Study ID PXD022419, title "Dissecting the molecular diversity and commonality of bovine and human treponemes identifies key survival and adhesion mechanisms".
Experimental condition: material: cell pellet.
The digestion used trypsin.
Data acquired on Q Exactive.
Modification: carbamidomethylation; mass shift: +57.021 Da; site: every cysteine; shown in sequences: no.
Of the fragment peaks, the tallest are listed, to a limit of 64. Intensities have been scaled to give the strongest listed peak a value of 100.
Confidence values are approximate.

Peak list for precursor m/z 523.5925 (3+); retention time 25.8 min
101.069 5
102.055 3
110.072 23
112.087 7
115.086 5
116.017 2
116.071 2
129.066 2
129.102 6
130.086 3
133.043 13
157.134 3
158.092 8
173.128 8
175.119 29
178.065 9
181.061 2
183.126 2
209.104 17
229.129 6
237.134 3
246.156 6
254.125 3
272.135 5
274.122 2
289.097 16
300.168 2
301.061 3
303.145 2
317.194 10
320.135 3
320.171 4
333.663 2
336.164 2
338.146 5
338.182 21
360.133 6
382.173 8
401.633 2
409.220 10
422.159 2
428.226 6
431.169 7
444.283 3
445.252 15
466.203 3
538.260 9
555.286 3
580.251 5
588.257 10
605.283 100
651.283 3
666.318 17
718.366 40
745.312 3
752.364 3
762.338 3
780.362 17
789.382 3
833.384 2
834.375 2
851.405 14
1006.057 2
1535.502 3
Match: TVHAEQNAICQAAR
Reliability: 99%
PTMs: only the fixed ones | Chemical formula: C63H105N23O22S | Theoretical neutral mass: 1567.7525 Da | Backbone bonds with an ion: 11 of 13 | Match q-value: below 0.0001 | From protein: Cell division protein DedD (FUT82_00650, A0A0B7GUI1) | Residues: 84-97 | Measured neutral mass: 1567.756 Da | Order taken from the database: T1-H3
Annotated peaks:
immonium E	102.06
immonium H	110.07
immonium R-NH3	112.09
immonium C(cam)	133.04
y1-NH3+	158.09
a2+	173.13
y1+	175.12
HA internal	209.10
y2-NH3+	229.13
VH internal	237.13
y2+	246.16
IC internal	274.12
CQ internal	289.10
y3-NH3+	300.17
y5++	303.15
y3+	317.19
HAE-H2O internal	320.14
b3-H2O+	320.17
b6++	333.66
HAE internal	338.15
b3+	338.18
CQA internal	360.13
b7-NH3++	382.17
b4+	409.22
y4-NH3+	428.23
CQAA internal	431.17
y4+	445.25
HAEQ internal	466.20
b5+	538.26
y5-NH3+	588.26
y5+	605.28
b6+	666.32
y6+	718.37
a7+	752.36
b7+	780.36
b8-H2O+	833.38
b8-NH3+	834.38
b8+	851.41